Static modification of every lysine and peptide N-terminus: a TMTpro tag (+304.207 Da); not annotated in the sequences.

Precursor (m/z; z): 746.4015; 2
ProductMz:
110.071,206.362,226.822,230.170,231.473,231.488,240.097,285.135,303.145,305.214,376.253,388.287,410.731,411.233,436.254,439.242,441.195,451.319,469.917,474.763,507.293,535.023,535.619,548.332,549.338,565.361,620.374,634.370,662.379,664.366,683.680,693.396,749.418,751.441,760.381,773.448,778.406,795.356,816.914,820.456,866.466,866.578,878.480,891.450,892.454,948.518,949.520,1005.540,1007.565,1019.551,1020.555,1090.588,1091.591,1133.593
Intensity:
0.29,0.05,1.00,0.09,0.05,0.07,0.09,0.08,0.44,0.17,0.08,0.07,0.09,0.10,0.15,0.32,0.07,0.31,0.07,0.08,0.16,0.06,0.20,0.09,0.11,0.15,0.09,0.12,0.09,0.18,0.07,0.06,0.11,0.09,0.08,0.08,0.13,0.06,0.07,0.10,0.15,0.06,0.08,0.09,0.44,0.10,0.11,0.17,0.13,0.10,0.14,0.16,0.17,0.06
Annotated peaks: y_2 +HF 303.145; b_1 +A 376.253; b_2 +M 507.293; b_3 +I 620.374; b_4 +E 749.418; b_5 +A 820.456; b_7 +GA 948.518; b_8 +A 1019.551; b_9 +A 1090.588; y_2-H2O 285.135; imm. H 110.071; cleaved tag 305.214; b_7 13C 949.520; b_9 13C 1091.591
Proposed sequence: AMIEAGAAAVHF
Posterior probability: 99%
Other candidates: nothing close
Calculated monoisotopic mass: 1490.7876 Da
Mass error: +0.6 ppm
Cleavages seen: 9 of 11
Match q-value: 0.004
Precursor neutral mass: 1490.788 Da
Termini: one end was not made by the enzyme
Order not shown by the fragments: G6-A7, H11-F12

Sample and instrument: The protein sample was treated with trypsin for digestion. Measurements were performed with Orbitrap Fusion Lumos as the instrument.